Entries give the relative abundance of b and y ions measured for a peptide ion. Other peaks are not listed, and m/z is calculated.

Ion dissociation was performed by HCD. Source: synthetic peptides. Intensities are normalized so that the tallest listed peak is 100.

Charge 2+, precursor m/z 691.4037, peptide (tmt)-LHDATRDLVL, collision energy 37
(132.1019 3) = y1
(231.1703 12) = y2
(343.2543 64) = b1
(344.2544 7) = y3
(384.2161 6) = b5++
(462.2667 15) = b6++
(480.3132 19) = b2
(519.7802 100) = b7++
(520.2802 44) = y9++
(576.3221 42) = b8++
(595.3401 81) = b3
(615.3824 6) = y5
(625.8564 39) = b9++
(666.3773 11) = b4
(716.4301 7) = y6
(767.4249 7) = b5
(787.4672 79) = y7
(902.4942 24) = y8
(1038.5530 1) = b7
(1039.5531 50) = y9
(1151.6371 1) = b8

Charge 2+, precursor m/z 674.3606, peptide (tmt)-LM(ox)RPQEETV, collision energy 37
(118.0863 24) = y1
(219.1339 100) = y2
(343.2543 71) = b1
(348.1765 3) = y3
(372.2254 12) = b4++
(436.2547 5) = b5++
(477.2191 5) = y4
(490.2897 19) = b2
(500.7760 34) = b6++
(565.2973 39) = b7++
(615.8211 32) = b8++
(646.3908 12) = b3
(702.3304 39) = y6
(858.4316 25) = y7
(1005.4670 7) = y8
(1129.5873 88) = b7

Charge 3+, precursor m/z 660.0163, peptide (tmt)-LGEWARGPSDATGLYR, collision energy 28
(175.1190 17) = y1
(338.1823 2) = y2
(343.2543 7) = b1
(471.7716 20) = b6++
(490.2458 3) = y9++
(500.2823 4) = b7++
(508.2878 2) = y4
(518.7565 2) = y10++
(529.3184 16) = b3
(592.3247 3) = b9++
(609.3355 2) = y5
(649.8382 100) = b10++
(680.3726 45) = y6
(685.3568 3) = b11++
(715.3976 5) = b4
(725.3653 20) = y13++
(735.8806 3) = b12++
(764.3913 7) = b13++
(786.4348 3) = b5
(795.3995 3) = y7
(818.3973 9) = y15++
(820.9333 13) = b14++
(882.4316 2) = y8
(902.4650 13) = b15++
(1036.5059 8) = y10

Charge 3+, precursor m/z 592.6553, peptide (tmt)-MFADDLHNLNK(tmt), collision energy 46
(361.2107 27) = b1
(376.2757 36) = y1
(427.7559 1) = y5++
(490.3187 24) = y2
(508.2791 19) = b2
(579.3162 10) = b3
(603.4027 14) = y3
(694.3431 30) = b4
(717.4457 15) = y4
(809.3701 100) = b5
(854.5046 1) = y5
(922.4542 11) = b6

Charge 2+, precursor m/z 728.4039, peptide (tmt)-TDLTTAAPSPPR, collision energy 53
(175.1190 29) = y1
(272.1717 11) = y2
(331.2179 17) = b1
(369.2245 20) = y3
(446.2448 100) = b2
(456.2565 3) = y4
(553.3093 6) = y5
(559.3289 25) = b3
(624.3464 3) = y6
(660.3766 20) = b4
(695.3835 2) = y7
(761.4243 18) = b5
(796.4312 3) = y8
(832.4614 10) = b6
(903.4985 3) = b7
(1010.5629 2) = y10

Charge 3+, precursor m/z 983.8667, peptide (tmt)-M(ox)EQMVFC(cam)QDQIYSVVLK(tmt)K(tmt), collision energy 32
(376.2757 86) = y1
(423.8125 14) = y3++
(473.3467 43) = y4++
(506.2482 14) = b2
(566.3969 29) = y6++
(634.3068 14) = b3
(647.9286 57) = y7++
(704.4706 14) = y8++
(733.5336 57) = y2
(765.3473 29) = b4
(768.4999 43) = y9++
(846.6177 57) = y3
(864.4156 100) = b5
(945.6861 71) = y4
(970.0580 14) = y12++
(1011.4841 43) = b6
(1044.7545 29) = y5
(1131.7865 43) = y6
(1294.8499 57) = y7

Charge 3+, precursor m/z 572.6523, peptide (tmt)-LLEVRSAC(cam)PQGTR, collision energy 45
(175.1190 100) = y1
(276.1666 4) = y2
(279.6534 4) = y5++
(333.1881 13) = y3
(343.2543 69) = b1
(420.7789 10) = b5++
(456.3383 51) = b2
(461.2467 10) = y4
(464.2949 6) = b6++
(499.8134 14) = b7++
(558.2994 52) = y5
(579.8287 21) = b8++
(585.3809 88) = b3
(684.4493 15) = b4
(687.3513 3) = y12++
(692.3845 3) = b10++
(718.3301 17) = y6
(789.3672 16) = y7
(876.3992 36) = y8

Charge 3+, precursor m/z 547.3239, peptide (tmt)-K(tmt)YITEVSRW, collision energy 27
(205.0972 30) = y1
(294.2177 57) = b1++
(375.7494 43) = b2++
(432.2914 100) = b3++
(448.2303 10) = y3
(482.8152 33) = b4++
(596.8707 80) = b6++
(640.3867 57) = b7++
(676.3413 13) = y5
(718.4373 20) = b8++
(777.3890 70) = y6
(890.4730 13) = y7